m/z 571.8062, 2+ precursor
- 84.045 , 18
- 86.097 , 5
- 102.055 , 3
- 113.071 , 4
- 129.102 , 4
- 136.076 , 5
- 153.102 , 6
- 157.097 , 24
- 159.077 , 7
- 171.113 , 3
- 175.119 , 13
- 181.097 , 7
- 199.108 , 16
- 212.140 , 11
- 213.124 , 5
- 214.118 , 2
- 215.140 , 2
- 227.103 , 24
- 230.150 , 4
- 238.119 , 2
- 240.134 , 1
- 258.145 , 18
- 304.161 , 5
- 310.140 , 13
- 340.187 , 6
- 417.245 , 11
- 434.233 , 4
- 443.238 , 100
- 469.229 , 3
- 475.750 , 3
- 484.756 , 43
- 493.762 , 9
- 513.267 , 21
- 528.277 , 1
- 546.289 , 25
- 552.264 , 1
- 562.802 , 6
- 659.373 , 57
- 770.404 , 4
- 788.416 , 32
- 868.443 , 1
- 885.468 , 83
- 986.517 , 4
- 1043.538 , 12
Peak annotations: y1 (175.119), y2 (304.161), y3 (417.245), y4 (546.289), y5 (659.373), y6 (788.416), y7 (885.468), y7++ (443.238), y8 (986.517), y8++ (493.762), y9 (1043.538), b2 (157.097), b3 (258.145), y4-H2O (528.277), y6-H2O (770.404), y7-NH3 (868.443), y7-H2O++ (434.233), y8-H2O++ (484.756), y9-H2O++ (513.267), b3-H2O (240.134), a2 (129.102), a3 (230.150), precursor-H2O++ (562.802), internal GT (159.077), internal TP-CO (171.113), internal TP-H2O (181.097), internal TP (199.108), internal PE (227.103), internal PEI (340.187), internal PEIE (469.229), imm E-H2O (84.045), imm L/I (86.097), imm E (102.055)
Suggested sequence: VGTPEIEIER
Probability: 99%
Modified residues: none
Elemental formula: C49H83N13O18
Mass error: -0.0 ppm
Explained intensity: 91%
Protein match: Carboxysome formation protein (ccmA, P72864)
Position in protein: 7-16
Measured neutral mass: 1141.598 Da
Residues the ladder does not order: none

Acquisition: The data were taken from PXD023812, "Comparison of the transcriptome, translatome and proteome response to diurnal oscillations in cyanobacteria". The material is from Synechocystis sp. PCC 6803 substr. GT-I. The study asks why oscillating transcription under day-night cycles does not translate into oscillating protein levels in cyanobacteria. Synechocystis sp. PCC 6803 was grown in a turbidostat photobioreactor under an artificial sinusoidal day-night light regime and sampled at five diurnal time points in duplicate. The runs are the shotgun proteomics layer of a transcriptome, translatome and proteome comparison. Sample details: strain: PCC 6803 substrain GT-I; material: cells; medium: BG-11; setting: turbidostat photobioreactor, artificial day-night light regime, 7% CO2. The proteins underwent trypsin digestion. Acquisition: HCD on Q Exactive HF.